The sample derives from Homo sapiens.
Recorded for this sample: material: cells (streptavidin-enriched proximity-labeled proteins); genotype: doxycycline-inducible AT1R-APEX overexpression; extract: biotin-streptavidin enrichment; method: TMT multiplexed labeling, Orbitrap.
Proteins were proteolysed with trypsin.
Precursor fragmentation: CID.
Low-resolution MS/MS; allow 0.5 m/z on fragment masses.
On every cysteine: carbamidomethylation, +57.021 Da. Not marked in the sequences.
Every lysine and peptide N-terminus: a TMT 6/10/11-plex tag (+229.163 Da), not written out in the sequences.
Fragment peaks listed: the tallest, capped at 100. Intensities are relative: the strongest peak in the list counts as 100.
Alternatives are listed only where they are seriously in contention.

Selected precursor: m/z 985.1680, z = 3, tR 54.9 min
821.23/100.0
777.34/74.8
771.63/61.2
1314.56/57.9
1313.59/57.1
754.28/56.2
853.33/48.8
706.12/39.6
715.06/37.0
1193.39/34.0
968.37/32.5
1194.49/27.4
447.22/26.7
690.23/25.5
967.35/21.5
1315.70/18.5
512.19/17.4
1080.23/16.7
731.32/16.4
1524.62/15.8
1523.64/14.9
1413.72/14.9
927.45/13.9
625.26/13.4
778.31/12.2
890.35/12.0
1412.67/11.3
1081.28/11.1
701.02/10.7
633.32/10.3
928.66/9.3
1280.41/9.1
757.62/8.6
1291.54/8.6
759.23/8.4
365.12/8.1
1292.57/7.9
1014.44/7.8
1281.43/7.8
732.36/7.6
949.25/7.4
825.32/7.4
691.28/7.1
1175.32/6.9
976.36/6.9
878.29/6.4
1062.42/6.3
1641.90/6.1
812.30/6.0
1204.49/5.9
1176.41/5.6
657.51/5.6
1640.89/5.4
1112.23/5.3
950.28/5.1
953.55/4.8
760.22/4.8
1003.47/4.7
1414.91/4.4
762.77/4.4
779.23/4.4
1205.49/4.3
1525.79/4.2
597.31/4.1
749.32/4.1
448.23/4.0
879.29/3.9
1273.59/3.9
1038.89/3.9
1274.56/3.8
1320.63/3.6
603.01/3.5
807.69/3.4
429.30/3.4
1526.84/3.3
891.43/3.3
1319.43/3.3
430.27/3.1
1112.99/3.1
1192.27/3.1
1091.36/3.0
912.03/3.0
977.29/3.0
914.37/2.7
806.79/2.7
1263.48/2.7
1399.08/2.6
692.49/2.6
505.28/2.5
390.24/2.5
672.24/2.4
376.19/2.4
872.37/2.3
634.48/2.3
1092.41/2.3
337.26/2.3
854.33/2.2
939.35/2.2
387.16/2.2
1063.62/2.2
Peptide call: DTSSEEVNLSHIVPCEPVPEEK (confident, 99%)
Formula: C121[13C]8H207N29[15N]2O45S; Bonds covered: 12 of 21; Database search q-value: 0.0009; Protein: Spartin (SPART, Q8N0X7); Location: 391-412; Taxon: Homo sapiens; Observed mass: 2952.482 Da
Ion assignments:
376.19 y1
715.06 b11^2
731.32 y4
732.36 y4 iso1
749.32 b5
771.63 b12^2
821.23 b13^2
878.29 b6
879.29 b6 iso1
927.45 y6
1062.42 b17^2
1091.36 b8
1092.41 b8 iso1
1204.49 b9
1205.49 b9 iso1
1273.59 b10-H2O
1280.41 b21-H2O^2
1291.54 b10
1292.57 b10 iso1
1313.59 y9
1314.56 y9 iso1
1412.67 y10
1523.64 b12-H2O
1524.62 b12-NH3
1640.89 b13
1641.90 b13 iso1